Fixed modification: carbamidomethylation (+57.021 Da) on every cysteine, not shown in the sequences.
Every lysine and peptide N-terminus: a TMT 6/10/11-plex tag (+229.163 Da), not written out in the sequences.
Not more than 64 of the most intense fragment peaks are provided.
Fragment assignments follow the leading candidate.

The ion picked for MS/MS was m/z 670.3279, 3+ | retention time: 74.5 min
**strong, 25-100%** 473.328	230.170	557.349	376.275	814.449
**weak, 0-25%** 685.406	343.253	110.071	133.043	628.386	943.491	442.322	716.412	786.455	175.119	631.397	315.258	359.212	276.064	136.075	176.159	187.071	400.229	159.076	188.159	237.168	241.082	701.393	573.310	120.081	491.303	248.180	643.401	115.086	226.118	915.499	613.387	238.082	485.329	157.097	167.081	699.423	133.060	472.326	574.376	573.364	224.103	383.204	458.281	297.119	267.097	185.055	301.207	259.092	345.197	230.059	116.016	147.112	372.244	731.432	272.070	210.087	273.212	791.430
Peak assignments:
ion	m/z
imm(C(cam))	133.04
int(GT)	159.08
int(DA)	187.07
tag ion	230.17
y2^2+	237.17
int(EE-H2O)	241.08
int(EE)	259.09
int(CD)	276.06
a1	315.26
b1	343.25
y1	376.28
b2	442.32
y2	473.33
b3	557.35
y3	574.38
y4-H2O	613.39
b4	628.39
y4	631.40
b5	685.41
a6	786.46
y5	791.43
b6	814.45
a7	915.50
b7	943.49
Peptide call: LVDAGEECDCGTPK (prob. 99%)
Modifications: only the fixed ones
Formula: C77[13C]8H139N19[15N]2O30S2
Monoisotopic mass: 2007.9647 Da
Error: -1.4 ppm
Explained intensity: 68%
Protein: Disintegrin and metalloproteinase domain-containing protein 9 (ADAM9, Q13443)
Residues: 421-434
Protein's organism: Homo sapiens
Neutral mass: 2007.962 Da
Residues the ladder does not order: C8-D9

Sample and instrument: Sample: Homo sapiens. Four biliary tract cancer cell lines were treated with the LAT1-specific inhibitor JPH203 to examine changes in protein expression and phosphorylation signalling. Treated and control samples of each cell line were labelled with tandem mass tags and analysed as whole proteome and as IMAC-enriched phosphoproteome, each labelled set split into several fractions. Sample conditions: strain: KKU-100; material: biliary tract cancer cells; extract: whole proteome. Enzymatic digestion was performed using trypsin. The mass spectrometer was Q Exactive.